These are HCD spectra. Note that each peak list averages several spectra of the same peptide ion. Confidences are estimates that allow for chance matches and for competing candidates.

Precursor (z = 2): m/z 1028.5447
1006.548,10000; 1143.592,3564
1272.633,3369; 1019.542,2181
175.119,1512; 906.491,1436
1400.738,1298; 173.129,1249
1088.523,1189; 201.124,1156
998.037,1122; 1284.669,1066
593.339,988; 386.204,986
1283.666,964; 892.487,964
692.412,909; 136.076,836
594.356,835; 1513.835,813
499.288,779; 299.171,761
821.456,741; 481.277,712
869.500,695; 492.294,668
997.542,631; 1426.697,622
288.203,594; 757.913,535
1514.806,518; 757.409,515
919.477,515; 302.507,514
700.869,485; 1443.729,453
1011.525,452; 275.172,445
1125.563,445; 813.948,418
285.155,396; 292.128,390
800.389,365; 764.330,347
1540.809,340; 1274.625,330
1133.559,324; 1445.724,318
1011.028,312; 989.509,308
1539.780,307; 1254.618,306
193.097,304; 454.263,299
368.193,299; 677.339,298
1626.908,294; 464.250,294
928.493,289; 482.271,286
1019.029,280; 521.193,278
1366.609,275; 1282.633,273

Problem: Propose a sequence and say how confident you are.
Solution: TVGQLLK(+43.99)EHNAEVTGFIR - 99%

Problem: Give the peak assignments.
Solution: [(173.13, "a2"), (175.12, "y1"), (201.12, "b2"), (285.16, "int. VGQ"), (288.20, "y2"), (299.17, "int. GQL"), (368.19, "b4-H2O"), (386.20, "b4"), (481.28, "b5-H2O"), (492.29, "y4"), (499.29, "b5"), (593.34, "y5"), (594.36, "b6-H2O"), (692.41, "y6"), (821.46, "y7"), (892.49, "y8"), (919.48, "y16-H2O++"), (928.49, "y16++"), (989.51, "y9-NH3"), (1019.54, "precursor-H2O++"), (1143.59, "y10"), (1254.62, "y11-H2O"), (1272.63, "y11"), (1426.70, "y12-H2O"), (1539.78, "y13-H2O"), (1540.81, "y13-H2O isotope")]

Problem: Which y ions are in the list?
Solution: y1, y2, y4, y5, y6, y7, y8, y10, y11 and y16.

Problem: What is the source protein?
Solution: Elongation factor Ts (tsf, P0A6P1), residues 241 to 258.